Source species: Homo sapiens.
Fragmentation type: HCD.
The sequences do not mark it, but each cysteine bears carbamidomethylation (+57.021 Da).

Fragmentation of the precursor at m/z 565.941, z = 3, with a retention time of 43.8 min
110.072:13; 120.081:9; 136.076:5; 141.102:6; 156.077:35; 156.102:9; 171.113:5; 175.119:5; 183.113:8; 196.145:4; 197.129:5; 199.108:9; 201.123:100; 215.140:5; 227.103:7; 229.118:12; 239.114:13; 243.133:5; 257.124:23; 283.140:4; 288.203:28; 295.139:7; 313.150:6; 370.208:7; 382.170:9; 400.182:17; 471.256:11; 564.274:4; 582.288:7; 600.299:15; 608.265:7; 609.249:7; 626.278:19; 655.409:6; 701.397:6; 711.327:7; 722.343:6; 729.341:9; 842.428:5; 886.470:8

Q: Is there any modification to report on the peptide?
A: No, nothing to report.

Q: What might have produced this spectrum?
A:
#1 DIPTNSPELEETLTH	confident, 99%

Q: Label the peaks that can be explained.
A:
156.077	y1
257.124	y2
370.208	y3
471.256	y4
600.299	y5
729.341	y6
842.428	y7
229.118	b2
239.114	y2-H2O
582.288	y5-H2O
711.327	y6-H2O
201.123	a2
171.113	int. PT-CO
197.129	int. TL-H2O
199.108	int. PT
215.140	int. TL
227.103	int. PE
243.133	int. EL
295.139	int. PTN-H2O
313.150	int. PTN
400.182	int. PTNS
626.278	int. PTNSPE
110.072	imm H

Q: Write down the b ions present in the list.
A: b2.

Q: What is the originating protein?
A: Kininogen-1 (KNG1, P01042), residues 270 to 284.

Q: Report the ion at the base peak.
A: That's a2 at m/z 201.123, in other words the first 2 residues (DI), charge 1+, minus CO.